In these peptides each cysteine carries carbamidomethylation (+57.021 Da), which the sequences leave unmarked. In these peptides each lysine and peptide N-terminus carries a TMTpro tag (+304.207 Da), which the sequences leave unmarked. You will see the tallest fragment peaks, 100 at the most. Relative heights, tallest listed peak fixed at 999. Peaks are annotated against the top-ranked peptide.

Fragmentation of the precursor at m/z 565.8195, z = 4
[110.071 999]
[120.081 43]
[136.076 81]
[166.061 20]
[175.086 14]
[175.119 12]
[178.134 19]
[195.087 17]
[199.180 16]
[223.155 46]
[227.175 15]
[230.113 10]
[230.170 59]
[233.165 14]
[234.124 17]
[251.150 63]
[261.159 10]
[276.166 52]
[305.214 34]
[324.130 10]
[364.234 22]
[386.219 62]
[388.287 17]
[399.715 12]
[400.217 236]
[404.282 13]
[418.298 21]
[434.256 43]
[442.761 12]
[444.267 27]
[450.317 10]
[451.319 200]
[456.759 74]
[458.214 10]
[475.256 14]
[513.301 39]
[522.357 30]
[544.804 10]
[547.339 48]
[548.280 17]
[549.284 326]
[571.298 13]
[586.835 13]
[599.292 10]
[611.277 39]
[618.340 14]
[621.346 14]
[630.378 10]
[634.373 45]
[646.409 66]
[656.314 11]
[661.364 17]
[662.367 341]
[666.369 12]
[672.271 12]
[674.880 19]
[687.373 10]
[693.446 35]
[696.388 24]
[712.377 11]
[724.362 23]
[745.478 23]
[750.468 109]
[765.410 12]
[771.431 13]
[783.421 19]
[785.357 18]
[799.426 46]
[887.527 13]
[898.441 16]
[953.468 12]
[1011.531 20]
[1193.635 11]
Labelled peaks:
y1	451.32
y3	693.45
y4	750.47
y5	887.53
y5^2	444.27
y7^2	544.80
y8^2	618.34
y9^2	674.88
b1	434.26
b2	549.28
b3	662.37
b4	799.43
b4^2	400.22
b5^2	456.76
b6^2	513.30
b7^2	586.84
b9^2	687.37
y9-NH3^2	666.37
b8-H2O^2	621.35
a3	634.37
a4	771.43
internal HG	195.09
internal IL-CO	199.18
internal LH-CO	223.16
internal IL	227.18
internal LF-CO	233.17
internal LH	251.15
internal LF	261.16
internal HGE	324.13
internal LHI	364.23
Imm-H	110.07
Imm-F	120.08
intact tag	305.21
ID: EDLHILFSNHGEIK, high
Modifications: only the fixed ones
Molecular formula: C90[13C]14H164N22[15N]4O29
Monoisotopic mass: 2259.2509 Da
Explained intensity: 76%
Cleavages seen: 11 of 13
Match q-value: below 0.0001
Protein's organism: Homo sapiens
Probable co-eluting peptide: ELVVTQLGYDTR, charge 3, m/z 566.65; its peaks: y1 175.12, y2 276.17, b2 547.34, y5 611.28, b3 646.41, y6 724.36, b4 745.48, y8 953.47

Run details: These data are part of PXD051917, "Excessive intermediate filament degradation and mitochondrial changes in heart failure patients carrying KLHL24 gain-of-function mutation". The sample material stems from Homo sapiens. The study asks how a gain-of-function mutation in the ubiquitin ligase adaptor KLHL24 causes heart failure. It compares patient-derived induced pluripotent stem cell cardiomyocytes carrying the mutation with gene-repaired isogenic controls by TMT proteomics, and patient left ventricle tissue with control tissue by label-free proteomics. The proteins had been digested by trypsin. Instrument = Orbitrap Exploris 480; fragmentation = HCD.